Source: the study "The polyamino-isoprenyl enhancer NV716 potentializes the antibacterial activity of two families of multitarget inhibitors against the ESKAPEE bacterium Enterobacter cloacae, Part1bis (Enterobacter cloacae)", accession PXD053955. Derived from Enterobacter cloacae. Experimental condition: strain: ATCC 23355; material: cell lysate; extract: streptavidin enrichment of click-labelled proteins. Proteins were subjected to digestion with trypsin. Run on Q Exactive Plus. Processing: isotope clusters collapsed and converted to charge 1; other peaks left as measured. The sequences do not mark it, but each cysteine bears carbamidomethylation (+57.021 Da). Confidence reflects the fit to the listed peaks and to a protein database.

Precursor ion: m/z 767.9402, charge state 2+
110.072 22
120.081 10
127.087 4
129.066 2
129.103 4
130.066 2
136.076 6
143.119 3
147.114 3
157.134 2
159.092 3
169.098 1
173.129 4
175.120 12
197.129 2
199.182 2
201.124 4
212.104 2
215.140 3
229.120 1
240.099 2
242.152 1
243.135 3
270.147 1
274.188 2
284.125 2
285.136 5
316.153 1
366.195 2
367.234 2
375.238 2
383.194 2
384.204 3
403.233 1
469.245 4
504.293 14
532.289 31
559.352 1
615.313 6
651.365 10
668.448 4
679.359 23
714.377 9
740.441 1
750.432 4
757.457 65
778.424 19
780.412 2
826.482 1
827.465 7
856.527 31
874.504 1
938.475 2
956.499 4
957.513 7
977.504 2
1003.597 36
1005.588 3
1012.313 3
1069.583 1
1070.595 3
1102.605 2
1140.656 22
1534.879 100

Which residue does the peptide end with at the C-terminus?
Arginine (R)

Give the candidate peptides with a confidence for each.
[Gln->pyro-Glu]-QIGLHFVPTAILSR
Assignment confidence: near certain

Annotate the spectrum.
1534.879 -> prec | 757.457 -> y(7) | 1003.597 -> y(9) | 856.527 -> y(8) | 532.289 -> b(5) | 679.359 -> b(6) | 1140.656 -> y(10) | 110.072 -> immonium H | 778.424 -> b(7) | 504.293 -> a(5) | 175.120 -> y(1) | 651.365 -> a(6) | 120.081 -> immonium F | 285.136 -> int. HF | 750.432 -> a(7) | 173.129 -> int. LS-CO | 201.124 -> int. LS | 384.204 -> int. HFV | 375.238 -> y(3) | 197.129 -> a(2) | 270.147 -> int. PTA | 559.352 -> y(5)

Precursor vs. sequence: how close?
From the calculated m/z, 767.9407, an error of -0.6 ppm follows.

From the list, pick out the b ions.
b5, b6 and b7.

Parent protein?
Molybdopterin adenylyltransferase (mog, A0A7H8UA35), residues 105 to 118; number of other genes with the same peptide: 1.